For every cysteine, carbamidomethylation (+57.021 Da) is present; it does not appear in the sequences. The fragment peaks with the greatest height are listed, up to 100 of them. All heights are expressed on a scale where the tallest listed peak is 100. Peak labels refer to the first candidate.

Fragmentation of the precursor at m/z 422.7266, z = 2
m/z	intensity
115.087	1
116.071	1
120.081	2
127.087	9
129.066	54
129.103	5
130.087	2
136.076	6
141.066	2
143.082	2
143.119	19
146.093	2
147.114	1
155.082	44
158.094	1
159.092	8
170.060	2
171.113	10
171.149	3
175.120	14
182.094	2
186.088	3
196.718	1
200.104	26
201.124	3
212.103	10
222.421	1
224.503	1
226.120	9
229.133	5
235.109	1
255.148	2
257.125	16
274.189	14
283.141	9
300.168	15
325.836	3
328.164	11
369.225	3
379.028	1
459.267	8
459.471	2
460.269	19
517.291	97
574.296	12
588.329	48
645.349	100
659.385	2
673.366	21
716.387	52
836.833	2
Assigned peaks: 115.087 -> int. AA-28, 129.066 -> b2, 143.082 -> int. AA, 158.094 -> y1-17, 159.092 -> immonium W, 175.120 -> y1, 182.094 -> b3-18, 186.088 -> int. GAG, 200.104 -> b3, 257.125 -> b4, 274.189 -> y2, 300.168 -> a5, 328.164 -> b5, 460.269 -> y3, 517.291 -> y4, 588.329 -> y5, 645.349 -> y6, 716.387 -> y7
Hits:
1) GAAGAGWVR - 0.99
Modifications: none
Precursor mass error: +4.2 ppm
Bond coverage: 7 of 8
Taxon: Homo sapiens

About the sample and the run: Species sampled: Homo sapiens. Fragmentation mode: HCD.